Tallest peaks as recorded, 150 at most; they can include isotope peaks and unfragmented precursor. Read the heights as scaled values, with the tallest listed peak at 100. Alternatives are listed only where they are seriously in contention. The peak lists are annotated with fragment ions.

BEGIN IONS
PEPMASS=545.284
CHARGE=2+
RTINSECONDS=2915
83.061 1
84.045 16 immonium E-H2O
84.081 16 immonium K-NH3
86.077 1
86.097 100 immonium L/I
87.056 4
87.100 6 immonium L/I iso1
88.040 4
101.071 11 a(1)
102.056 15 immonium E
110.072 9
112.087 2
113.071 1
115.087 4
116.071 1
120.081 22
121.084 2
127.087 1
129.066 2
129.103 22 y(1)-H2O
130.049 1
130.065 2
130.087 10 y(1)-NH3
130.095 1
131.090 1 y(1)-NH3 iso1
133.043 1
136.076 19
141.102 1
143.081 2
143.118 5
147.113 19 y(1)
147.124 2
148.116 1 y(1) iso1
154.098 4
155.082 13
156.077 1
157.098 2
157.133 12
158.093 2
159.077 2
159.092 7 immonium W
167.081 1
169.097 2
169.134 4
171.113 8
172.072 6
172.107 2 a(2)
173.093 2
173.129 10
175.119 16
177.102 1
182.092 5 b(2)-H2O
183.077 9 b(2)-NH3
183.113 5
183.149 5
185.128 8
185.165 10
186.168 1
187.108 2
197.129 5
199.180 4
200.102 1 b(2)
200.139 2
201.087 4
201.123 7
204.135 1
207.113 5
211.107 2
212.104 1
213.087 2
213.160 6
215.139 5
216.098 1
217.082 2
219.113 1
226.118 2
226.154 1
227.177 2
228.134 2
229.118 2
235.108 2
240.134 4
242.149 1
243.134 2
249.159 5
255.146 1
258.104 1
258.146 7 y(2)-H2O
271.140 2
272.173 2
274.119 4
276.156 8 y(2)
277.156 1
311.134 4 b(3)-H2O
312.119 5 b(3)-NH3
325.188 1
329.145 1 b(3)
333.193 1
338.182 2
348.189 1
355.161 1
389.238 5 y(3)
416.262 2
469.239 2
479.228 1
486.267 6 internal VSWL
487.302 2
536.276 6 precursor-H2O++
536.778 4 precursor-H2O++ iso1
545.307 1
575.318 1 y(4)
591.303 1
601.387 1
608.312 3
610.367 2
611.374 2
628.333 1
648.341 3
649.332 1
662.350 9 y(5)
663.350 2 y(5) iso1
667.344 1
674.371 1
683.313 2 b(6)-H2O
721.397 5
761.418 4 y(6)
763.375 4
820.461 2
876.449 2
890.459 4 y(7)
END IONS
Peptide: QAEVSWLEK
Confidence: 99%
PTMs: none
Calculated mass: 1088.5502 Da
Explained intensity: 48%
Protein match: Uncharacterized protein (PANT1444_LOCUS9514, A0A7S0EJT5)
Taxon: Phaeocystis antarctica
Neutral mass: 1088.553 Da
Residues whose order the peaks leave open: Q1-A2

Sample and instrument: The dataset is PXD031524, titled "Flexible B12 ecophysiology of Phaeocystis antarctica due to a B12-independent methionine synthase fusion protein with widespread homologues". The specimen is from Phaeocystis antarctica. Protease used: trypsin. Spectra from Q Exactive.